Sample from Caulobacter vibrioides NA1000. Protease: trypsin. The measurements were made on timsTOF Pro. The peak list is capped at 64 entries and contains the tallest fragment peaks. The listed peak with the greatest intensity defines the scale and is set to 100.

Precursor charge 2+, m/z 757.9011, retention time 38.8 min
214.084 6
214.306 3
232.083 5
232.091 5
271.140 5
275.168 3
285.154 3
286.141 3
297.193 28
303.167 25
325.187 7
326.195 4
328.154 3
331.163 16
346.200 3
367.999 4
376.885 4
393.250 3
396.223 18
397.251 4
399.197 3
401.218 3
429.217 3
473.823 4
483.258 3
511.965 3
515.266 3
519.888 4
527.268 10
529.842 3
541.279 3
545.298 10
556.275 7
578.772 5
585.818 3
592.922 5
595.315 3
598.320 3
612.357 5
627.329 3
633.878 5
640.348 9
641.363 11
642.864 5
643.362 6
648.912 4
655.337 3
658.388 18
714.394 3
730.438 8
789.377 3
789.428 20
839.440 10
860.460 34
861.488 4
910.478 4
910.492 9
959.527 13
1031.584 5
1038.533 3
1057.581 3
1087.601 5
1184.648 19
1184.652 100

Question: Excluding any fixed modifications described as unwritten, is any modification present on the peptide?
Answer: No.

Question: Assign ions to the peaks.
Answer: 275.168 -> y2 +QK, 545.298 -> y5 +AQA, 658.388 -> y6 +L, 789.428 -> y7 +M, 860.460 -> y8 +A, 959.527 -> y9 +V, 1087.601 -> y11 +GA, 1184.648 -> y12 +P, 714.394 -> y15^2+ +SGV, 232.091 -> b3 +SSG, 331.163 -> b4 +V, 556.275 -> b7 +PGA, 655.337 -> b8 +V, 641.363 -> y6-NH3, 214.084 -> b3-H2O, 303.167 -> a4, 271.140 -> AQA internal, 325.187 -> VPGA internal, 396.223 -> PGAVA internal, 399.197 -> AQAQ internal, 527.268 -> PGAVAM internal

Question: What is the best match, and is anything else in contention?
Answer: SSGVPGAVAMLAQAQK
Confidence in the match: secure, 99%

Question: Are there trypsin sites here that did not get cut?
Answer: It has none.

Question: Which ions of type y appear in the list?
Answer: y2, y5, y6, y7, y8, y9, y11, y12 and y15.